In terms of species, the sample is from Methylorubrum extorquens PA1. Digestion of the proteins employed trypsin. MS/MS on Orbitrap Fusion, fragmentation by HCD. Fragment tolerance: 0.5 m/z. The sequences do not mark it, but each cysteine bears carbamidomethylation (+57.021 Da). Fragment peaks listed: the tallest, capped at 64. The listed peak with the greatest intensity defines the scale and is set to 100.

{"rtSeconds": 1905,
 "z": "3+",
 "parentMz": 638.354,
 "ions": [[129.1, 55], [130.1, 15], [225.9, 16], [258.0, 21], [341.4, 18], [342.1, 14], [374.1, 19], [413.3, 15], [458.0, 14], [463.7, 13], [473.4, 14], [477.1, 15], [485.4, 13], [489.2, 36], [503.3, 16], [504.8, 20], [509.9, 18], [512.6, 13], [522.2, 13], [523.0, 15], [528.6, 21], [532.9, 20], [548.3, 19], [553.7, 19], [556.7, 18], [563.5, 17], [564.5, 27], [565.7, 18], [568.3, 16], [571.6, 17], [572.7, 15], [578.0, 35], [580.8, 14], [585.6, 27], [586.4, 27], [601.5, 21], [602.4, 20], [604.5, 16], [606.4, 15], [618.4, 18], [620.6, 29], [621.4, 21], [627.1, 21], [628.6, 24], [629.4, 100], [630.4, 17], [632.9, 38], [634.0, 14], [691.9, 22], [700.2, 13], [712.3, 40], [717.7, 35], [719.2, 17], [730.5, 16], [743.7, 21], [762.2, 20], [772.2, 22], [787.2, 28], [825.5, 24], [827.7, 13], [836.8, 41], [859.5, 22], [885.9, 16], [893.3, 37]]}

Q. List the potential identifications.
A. KLVAQGDLTQEQLDARK [near certain, 99%]

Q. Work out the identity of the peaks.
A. 374.1: y3; 489.2: y4; 730.5: y6; 859.5: y7; 601.5: y10++; 836.8: y15++; 893.3: y16++; 341.4: b3; 712.3: b7; 825.5: b8; 413.3: b8++; 463.7: b9++; 129.1: y1-H2O; 522.2: b5-H2O

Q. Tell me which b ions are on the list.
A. b3, b7, b8 and b9.